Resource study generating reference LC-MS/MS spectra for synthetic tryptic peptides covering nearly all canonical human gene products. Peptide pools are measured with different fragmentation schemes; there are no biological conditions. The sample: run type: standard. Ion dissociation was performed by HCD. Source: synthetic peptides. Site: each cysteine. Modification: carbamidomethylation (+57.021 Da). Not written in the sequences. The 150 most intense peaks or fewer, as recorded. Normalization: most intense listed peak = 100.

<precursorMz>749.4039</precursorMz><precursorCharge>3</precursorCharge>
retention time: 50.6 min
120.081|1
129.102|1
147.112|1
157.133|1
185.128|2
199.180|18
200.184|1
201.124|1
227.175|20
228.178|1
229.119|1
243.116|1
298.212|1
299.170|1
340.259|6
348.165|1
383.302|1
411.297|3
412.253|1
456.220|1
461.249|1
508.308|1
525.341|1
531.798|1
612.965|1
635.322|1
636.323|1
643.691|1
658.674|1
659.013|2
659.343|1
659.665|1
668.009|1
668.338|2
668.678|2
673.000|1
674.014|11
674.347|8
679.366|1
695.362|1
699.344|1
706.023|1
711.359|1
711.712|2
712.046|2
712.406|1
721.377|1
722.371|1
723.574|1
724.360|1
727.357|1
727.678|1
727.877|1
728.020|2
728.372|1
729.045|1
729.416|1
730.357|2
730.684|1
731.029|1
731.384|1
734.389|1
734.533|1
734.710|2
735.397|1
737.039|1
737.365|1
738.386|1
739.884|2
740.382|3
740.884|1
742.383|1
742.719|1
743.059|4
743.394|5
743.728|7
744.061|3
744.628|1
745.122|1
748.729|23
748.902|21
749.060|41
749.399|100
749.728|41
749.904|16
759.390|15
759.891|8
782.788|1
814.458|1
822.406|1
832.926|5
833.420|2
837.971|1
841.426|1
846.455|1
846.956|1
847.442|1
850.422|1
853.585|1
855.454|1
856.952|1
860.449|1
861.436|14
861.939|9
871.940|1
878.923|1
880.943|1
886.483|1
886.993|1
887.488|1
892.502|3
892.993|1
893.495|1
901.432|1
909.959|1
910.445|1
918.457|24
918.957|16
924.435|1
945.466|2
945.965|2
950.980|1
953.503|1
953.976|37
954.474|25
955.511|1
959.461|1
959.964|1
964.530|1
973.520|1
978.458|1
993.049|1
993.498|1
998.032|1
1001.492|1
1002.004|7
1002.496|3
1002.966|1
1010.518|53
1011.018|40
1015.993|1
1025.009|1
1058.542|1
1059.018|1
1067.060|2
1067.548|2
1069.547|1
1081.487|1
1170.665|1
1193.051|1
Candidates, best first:
#1 IIIANGFPNPREVESWYLK	90%
Molecular formula: C106H160N26O28
Explained intensity: 70%
Neutral mass: 2245.190 Da
Order not shown by the fragments: P8-L18
What each peak is: [(120.081, "immonium F"), (129.102, "y1-H2O"), (147.112, "y1"), (157.133, "internal IA-CO"), (185.128, "internal IA"), (199.180, "a2"), (200.184, "a2 iso1"), (201.124, "internal EV-CO"), (227.175, "b2"), (228.178, "b2 iso1"), (229.119, "internal EV"), (298.212, "internal IIA"), (299.170, "internal IAN"), (340.259, "b3"), (383.302, "a4"), (411.297, "b4"), (412.253, "internal IIAN"), (508.308, "b5-NH3"), (525.341, "b5"), (636.323, "y16^3"), (674.014, "y17^3"), (674.347, "y17^3 iso1"), (711.712, "y18^3"), (712.046, "y18^3 iso1"), (712.406, "b7-NH3"), (749.399, "precursor^3"), (749.728, "precursor^3 iso1"), (759.390, "y12^2"), (759.891, "y12^2 iso1"), (832.926, "y13^2"), (833.420, "y13^2 iso1"), (861.436, "y14^2"), (861.939, "y14^2 iso1"), (918.457, "y15^2"), (918.957, "y15^2 iso1"), (945.466, "y16-NH3^2"), (945.965, "y16-NH3^2 iso1"), (953.976, "y16^2"), (954.474, "y16^2 iso1"), (1002.004, "y17-NH3^2"), (1010.518, "y17^2"), (1011.018, "y17^2 iso1"), (1058.542, "y18-NH3^2"), (1067.060, "y18^2")]